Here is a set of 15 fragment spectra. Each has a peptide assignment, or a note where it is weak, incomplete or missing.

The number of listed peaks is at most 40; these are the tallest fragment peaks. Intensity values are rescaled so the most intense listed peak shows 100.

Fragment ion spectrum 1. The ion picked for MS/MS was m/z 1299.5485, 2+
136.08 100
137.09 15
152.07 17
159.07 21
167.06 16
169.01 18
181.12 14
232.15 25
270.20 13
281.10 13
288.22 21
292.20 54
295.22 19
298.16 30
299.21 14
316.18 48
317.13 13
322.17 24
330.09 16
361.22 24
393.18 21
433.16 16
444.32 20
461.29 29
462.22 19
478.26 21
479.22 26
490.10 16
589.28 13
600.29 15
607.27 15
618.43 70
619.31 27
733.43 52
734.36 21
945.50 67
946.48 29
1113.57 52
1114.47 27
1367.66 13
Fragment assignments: no ion series assigned
Suggested sequence: unassigned

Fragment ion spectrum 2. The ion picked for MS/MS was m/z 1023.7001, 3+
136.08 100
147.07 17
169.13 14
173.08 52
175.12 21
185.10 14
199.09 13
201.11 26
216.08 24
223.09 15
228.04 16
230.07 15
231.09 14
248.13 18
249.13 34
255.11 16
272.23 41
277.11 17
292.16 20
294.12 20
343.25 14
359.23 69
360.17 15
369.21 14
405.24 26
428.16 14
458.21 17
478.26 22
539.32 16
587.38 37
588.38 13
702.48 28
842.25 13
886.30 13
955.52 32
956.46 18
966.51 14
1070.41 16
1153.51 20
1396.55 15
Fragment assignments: no ion series assigned
Suggested sequence: no reliable match

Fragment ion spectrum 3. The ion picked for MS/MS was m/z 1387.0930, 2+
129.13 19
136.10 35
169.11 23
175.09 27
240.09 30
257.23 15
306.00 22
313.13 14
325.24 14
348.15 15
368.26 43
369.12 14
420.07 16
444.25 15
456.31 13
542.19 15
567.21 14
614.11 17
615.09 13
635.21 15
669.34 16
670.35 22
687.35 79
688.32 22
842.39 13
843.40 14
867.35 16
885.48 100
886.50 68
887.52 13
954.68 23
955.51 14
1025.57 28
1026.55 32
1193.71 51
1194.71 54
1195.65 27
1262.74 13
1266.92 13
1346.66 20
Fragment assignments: no ion series assigned
Suggested sequence: unknown

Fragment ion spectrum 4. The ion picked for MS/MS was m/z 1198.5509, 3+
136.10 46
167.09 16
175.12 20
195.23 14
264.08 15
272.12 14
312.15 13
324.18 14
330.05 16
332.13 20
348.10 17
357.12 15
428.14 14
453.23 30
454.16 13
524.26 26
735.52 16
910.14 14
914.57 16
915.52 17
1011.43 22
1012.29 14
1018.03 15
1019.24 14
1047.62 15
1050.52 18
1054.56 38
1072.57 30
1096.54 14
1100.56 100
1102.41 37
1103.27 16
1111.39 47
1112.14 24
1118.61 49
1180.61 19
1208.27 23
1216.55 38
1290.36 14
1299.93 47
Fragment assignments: no ion series assigned
Suggested sequence: none found

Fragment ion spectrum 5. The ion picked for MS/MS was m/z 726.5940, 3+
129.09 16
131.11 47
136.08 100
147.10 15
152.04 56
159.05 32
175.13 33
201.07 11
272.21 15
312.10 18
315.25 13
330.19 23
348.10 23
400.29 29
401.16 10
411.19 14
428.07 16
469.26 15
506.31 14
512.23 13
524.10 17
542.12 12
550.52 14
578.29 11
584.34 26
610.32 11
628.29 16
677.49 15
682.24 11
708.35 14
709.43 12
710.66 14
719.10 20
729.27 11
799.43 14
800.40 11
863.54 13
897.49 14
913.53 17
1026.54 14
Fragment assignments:
| m/z | ion |
|---|---|
| 152.04 | y2++ |
| 131.11 | a2 |
| 175.13 | y1 |
| 159.05 | b2 |
| 400.29 | y3 |
| 584.34 | y5-H3PO4 or b10++ |
| 913.53 | y8-H3PO4 |
| 469.26 | y4-H3PO4 |
| 799.43 | y7-H3PO4 |
| 506.31 | y8++ |
| 1026.54 | y9-H3PO4 |
| 897.49 | y7 |
| 315.25 | b4-H3PO4 |
| 682.24 | y5 |
| 578.29 | y10-H3PO4++ |
| 401.16 | y3 isotope |
Suggested sequence: SAS[Phospho]SDT[Phospho]SEELNSQDS[Phospho]PKR
Assignment confidence: doubtful
Runners-up: SAS[Phospho]S[Phospho]DTSEELNSQDS[Phospho]PKR (doubtful); SASS[Phospho]DT[Phospho]SEELNSQDS[Phospho]PKR (doubtful); SAS[Phospho]SDTS[Phospho]EELNSQDS[Phospho]PKR (doubtful)
The doubt is over which residue is modified.

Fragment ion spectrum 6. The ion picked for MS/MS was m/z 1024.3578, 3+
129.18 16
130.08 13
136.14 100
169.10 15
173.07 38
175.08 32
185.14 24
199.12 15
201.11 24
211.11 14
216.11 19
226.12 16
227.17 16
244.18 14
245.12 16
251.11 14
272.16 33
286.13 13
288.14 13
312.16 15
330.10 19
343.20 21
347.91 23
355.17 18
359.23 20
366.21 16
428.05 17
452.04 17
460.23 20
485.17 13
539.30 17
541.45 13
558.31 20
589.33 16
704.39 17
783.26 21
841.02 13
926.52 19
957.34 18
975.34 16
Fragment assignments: no ion series assigned
Suggested sequence: unassigned

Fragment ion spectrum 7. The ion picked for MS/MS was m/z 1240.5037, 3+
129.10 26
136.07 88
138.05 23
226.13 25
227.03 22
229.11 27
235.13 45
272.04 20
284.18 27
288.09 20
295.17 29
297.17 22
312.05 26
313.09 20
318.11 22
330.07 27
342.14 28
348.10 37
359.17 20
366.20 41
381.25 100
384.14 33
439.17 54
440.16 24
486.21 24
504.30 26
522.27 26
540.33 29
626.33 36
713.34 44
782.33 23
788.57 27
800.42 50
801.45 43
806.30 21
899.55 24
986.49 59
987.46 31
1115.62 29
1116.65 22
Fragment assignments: no ion series assigned
Suggested sequence: no reliable match

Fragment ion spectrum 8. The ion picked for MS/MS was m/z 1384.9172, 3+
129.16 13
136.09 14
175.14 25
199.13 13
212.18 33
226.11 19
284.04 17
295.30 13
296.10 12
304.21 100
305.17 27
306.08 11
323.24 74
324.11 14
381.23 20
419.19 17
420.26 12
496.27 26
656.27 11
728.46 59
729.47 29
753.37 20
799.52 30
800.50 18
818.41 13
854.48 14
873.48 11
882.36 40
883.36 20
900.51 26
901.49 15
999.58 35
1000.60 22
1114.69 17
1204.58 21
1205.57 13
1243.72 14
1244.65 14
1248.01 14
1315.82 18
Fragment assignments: no ion series assigned
Suggested sequence: unassigned

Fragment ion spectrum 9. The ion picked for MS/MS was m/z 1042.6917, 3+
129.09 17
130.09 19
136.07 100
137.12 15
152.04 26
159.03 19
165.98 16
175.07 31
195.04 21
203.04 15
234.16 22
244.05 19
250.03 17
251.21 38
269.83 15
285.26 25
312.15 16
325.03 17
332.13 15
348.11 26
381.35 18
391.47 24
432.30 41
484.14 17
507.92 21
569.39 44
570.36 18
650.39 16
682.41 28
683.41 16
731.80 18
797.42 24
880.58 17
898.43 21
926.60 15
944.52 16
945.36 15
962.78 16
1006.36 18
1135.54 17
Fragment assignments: no ion series assigned
Suggested sequence: unassigned

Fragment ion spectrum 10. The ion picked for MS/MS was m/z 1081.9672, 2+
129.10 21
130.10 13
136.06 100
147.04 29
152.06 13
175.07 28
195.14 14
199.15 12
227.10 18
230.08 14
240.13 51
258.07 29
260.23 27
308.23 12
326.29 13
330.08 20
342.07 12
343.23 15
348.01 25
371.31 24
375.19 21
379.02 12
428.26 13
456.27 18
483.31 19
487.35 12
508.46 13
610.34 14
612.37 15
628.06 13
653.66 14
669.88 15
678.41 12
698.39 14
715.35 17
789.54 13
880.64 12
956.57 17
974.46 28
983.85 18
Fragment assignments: no ion series assigned
Suggested sequence: unassigned

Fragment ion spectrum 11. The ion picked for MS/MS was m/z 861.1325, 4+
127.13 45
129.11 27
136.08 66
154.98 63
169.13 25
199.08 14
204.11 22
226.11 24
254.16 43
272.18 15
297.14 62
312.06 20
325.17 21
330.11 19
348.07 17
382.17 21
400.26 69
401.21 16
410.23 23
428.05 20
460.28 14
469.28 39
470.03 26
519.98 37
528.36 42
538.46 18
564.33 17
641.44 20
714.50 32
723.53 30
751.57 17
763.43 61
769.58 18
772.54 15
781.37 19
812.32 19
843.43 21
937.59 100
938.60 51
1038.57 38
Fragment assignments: no ion series assigned
Suggested sequence: no reliable match

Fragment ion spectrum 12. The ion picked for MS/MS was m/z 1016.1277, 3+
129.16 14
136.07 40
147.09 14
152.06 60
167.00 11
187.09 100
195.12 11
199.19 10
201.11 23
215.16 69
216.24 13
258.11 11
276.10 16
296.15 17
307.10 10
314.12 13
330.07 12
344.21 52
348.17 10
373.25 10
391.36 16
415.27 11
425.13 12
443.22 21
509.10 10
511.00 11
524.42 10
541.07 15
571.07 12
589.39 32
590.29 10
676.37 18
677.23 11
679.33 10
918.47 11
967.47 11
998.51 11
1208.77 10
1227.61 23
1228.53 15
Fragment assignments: no ion series assigned
Suggested sequence: no reliable match

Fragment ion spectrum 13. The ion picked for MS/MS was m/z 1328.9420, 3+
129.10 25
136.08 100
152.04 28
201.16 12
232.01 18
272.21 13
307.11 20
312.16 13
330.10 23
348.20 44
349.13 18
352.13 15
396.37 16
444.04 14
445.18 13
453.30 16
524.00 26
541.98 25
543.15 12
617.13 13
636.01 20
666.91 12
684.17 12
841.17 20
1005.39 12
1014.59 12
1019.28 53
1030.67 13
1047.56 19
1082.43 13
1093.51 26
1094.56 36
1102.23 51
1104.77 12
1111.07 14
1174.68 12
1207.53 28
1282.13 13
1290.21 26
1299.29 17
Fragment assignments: no ion series assigned
Suggested sequence: no reliable match

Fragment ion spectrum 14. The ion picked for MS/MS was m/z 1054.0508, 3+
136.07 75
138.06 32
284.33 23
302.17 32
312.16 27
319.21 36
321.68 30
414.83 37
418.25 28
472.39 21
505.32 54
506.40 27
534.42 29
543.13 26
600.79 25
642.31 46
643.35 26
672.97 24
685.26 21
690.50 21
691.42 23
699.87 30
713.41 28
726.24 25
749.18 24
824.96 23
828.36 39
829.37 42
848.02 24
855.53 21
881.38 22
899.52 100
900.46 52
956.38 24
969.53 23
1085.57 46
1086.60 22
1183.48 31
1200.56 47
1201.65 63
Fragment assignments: no ion series assigned
Suggested sequence: no reliable match

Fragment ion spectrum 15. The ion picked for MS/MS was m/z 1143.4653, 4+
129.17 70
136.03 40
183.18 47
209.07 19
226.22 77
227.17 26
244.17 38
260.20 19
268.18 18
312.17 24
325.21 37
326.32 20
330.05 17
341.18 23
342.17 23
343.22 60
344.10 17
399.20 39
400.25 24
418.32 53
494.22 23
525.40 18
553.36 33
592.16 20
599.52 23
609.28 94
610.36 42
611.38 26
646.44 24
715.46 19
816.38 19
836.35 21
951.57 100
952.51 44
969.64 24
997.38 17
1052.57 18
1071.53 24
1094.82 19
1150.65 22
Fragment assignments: no ion series assigned
Suggested sequence: none found

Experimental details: Source organism: Mus musculus. Measurements were performed with Orbitrap Fusion Lumos as the instrument. Fragment tolerance: 0.5 m/z.